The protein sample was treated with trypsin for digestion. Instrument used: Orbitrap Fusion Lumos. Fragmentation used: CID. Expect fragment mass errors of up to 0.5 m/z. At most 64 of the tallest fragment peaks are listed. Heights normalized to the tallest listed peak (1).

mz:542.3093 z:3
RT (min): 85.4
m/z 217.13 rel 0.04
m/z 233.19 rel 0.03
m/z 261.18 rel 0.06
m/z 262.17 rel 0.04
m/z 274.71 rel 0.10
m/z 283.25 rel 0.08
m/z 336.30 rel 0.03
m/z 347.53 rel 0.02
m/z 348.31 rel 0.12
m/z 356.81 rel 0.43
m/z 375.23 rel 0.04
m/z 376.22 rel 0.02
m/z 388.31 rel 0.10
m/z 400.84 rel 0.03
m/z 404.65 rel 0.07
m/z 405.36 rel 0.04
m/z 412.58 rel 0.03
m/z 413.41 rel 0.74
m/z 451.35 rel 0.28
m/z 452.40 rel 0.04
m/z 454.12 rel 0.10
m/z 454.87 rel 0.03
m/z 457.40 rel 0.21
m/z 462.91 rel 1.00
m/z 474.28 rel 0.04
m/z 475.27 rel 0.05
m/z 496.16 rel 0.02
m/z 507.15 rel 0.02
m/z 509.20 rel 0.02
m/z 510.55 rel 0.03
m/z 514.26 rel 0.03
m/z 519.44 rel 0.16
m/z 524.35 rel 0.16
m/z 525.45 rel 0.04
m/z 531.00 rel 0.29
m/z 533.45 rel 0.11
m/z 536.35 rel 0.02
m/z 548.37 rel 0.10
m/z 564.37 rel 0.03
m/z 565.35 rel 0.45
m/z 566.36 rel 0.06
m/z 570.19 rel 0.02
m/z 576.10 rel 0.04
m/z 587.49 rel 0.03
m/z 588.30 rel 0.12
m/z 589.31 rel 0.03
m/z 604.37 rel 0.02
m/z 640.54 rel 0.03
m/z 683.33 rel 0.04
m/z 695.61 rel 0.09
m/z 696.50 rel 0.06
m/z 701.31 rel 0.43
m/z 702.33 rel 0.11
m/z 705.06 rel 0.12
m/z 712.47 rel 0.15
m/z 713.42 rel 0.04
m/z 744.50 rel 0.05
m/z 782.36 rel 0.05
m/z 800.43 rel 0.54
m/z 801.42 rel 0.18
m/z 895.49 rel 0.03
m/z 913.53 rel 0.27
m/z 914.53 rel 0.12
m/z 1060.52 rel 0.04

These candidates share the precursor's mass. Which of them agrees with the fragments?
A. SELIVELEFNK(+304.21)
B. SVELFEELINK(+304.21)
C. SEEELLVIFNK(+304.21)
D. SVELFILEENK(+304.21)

(C)

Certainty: very high, 99%
Marked peaks: {"451.35": "y1", "565.35": "y2", "283.25": "y2 2+", "712.47": "y3", "356.81": "y3 2+", "413.41": "y4 2+", "462.91": "y5 2+", "519.44": "y6 2+", "576.10": "y7 2+", "640.54": "y8 2+", "705.06": "y9 2+", "217.13": "b2", "475.27": "b4", "588.30": "b5", "701.31": "b6", "800.43": "b7", "400.84": "b7 2+", "913.53": "b8", "457.40": "b8 2+", "1060.52": "b9", "531.00": "b9 2+", "548.37": "y2-NH3", "683.33": "b6-H2O", "895.49": "b8-H2O", "452.40": "y1 M+1", "566.36": "y2 M+1", "589.31": "b5 M+1", "702.33": "b6 M+1", "713.42": "y3 M+1", "801.42": "b7 M+1", "914.53": "b8 M+1"}